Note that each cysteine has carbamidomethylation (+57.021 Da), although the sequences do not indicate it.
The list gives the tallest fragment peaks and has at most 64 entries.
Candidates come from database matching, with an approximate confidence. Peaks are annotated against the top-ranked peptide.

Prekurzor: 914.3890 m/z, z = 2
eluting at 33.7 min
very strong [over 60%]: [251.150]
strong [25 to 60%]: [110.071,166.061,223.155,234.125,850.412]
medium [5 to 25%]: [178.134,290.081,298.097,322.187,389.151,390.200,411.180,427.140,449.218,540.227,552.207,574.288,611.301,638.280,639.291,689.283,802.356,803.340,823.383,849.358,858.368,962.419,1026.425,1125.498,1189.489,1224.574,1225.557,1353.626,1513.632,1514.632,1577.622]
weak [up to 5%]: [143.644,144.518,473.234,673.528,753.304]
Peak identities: 251.150: b2; 110.071: imm(H); 223.155: a2; 411.180: b3; 540.227: b4; 1514.632: y12-64 isotope; 639.291: b5; 802.356: b6; 1513.632: y12-64; 1189.489: y9; 962.419: y8-64; 389.151: CEV internal; 1577.622: y12; 1026.425: y8; 638.280: y5; 298.097: HC internal; 290.081: CE internal; 390.200: y3; 611.301: a5; 427.140: HCE internal; 449.218: b7-18^2+; 753.304: y6; 473.234: y4-64
Likeliest peptide: LHCEVYLCDTM[+15.9949]NEK
Posterior probability: 0.99
Alternatives: none close
Modified residues: oxidation on M11 | Elemental formula: C75H118N20O27S3 | Monoisotopic mass: 1826.7637 Da | Mass error: -0.2 ppm | Share of listed intensity explained: 63% | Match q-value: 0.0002 | Protein: Uromodulin (UMOD, P07911) | Observed mass: 1826.763 Da | Peptide ends: one end was not made by the enzyme | Stretches of unproven order: L1-H2, L7-C8, T10-M11, N12-K14

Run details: The sample under study is from Homo sapiens. Conditions of this sample: material: urine; method: Orbitrap Exploris 480, FAIMS 3 compensation voltages, 180 min gradient. The proteins were cleaved with trypsin. Which fragmentation method? HCD.